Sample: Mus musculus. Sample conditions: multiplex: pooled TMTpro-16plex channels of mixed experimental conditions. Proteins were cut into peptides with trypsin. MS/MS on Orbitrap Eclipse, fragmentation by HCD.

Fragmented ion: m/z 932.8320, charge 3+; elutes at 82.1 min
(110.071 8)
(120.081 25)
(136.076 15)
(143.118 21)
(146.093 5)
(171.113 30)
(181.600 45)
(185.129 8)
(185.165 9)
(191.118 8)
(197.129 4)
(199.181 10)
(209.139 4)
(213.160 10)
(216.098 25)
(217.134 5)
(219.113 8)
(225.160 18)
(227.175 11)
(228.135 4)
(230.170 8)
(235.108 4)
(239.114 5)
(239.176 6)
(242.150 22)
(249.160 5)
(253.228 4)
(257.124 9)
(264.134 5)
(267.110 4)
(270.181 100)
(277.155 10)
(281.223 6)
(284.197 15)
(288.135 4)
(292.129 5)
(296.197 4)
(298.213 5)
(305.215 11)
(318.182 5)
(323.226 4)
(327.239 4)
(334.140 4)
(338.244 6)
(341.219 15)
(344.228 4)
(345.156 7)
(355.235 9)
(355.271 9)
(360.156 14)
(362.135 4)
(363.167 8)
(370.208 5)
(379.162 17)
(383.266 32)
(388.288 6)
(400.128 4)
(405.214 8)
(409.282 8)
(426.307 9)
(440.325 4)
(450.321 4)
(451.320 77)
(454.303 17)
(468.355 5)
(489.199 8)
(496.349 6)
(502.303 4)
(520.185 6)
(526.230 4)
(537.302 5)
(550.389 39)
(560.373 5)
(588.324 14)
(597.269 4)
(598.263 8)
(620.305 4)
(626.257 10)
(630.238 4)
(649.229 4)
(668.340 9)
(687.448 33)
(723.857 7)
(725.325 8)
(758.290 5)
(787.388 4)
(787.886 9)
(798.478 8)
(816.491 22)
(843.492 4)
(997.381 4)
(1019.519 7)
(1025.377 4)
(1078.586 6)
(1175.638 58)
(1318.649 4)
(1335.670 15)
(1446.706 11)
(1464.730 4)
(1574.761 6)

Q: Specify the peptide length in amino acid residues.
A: The peptide has 21 residues.

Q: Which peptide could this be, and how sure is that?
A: GLVLIAFSQYLQQC[+57.0215]PFDEHVK[+304.2071], 99%

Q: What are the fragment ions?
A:
  110.071 immonium H
  120.081 immonium F
  136.076 immonium Y
  143.118 a2
  171.113 b2
  185.129 int IA
  185.165 int LV-CO
  191.118 int AF-CO
  199.181 int LI-CO
  213.160 int LV
  216.098 int SQ
  219.113 int AF
  227.175 int LI
  235.108 int FS
  239.114 int EH-CO
  242.150 int LQ
  249.160 int YL-CO
  257.124 int QQ
  264.134 int QY-CO
  267.110 int EH
  270.181 b3
  277.155 int YL
  292.129 int QY
  298.213 int LIA
  305.215 whole tag
  344.228 y3++
  345.156 int FSQ-H2O
  355.271 a4
  360.156 int PFD
  363.167 int FSQ
  370.208 int LQQ
  379.162 int SQY
  383.266 b4
  405.214 int QYL
  451.320 y1
  468.355 a5
  489.199 int PFDE
  496.349 b5
  520.185 int C[+57.0215]PFD
  526.230 int FSQY
  550.389 y2
  588.324 y7++
  626.257 int PFDEH
  668.340 y8++
  687.448 y3
  723.857 y9-NH3++
  725.325 int PFDEHV
  787.388 y10-H2O++
  787.886 y10-NH3++
  798.478 y4-H2O
  816.491 y4
  1078.586 y6
  1175.638 y7
  1318.649 y8-NH3
  1335.670 y8
  1446.706 y9-NH3
  1574.761 y10-NH3

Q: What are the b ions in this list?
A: b2, b3, b4 and b5.

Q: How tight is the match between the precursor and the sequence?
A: Compared with the calculated m/z (932.8286), the error amounts to +3.6 ppm.

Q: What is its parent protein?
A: Albumin (ALB, P02769, Bos taurus), residues 45 to 65.

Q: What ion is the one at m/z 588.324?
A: The peak at m/z 588.324 is assigned to y7++, which represents the last 7 residues (PFDEHVK), charge 2+.